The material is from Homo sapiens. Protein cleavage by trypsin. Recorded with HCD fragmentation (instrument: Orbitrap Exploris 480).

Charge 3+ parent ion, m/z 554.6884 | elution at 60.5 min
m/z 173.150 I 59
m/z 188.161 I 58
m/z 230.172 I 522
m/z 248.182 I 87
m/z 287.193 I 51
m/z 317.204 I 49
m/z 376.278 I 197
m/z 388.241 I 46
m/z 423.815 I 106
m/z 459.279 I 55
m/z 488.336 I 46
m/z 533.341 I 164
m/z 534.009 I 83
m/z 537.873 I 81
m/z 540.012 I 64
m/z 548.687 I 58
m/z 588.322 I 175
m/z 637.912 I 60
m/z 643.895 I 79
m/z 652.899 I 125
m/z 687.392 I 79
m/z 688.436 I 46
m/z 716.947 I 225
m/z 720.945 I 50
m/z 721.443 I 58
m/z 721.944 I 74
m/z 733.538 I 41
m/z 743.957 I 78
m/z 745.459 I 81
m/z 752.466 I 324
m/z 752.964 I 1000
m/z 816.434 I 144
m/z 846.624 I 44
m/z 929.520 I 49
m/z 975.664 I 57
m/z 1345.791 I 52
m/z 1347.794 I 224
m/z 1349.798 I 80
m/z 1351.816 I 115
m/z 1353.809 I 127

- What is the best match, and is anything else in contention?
  - [TMT6plex]-GTAEVELK[TMT6plex]K[TMT6plex] (prob. 0.99)

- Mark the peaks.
  230.17 is tag ion, 287.19 is b1, 376.28 is y1, 388.24 is b2, 423.82 is y3++, 459.28 is b3, 488.34 is y4++, 537.87 is y5++, 548.69 is parent-H2O+++, 588.32 is b4, 637.91 is y7++, 643.90 is b8++, 687.39 is b5, 688.44 is y8++, 733.54 is y2, 816.43 is b6, 846.62 is y3, 929.52 is b7, 975.66 is y4

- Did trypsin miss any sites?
  1 (after K8).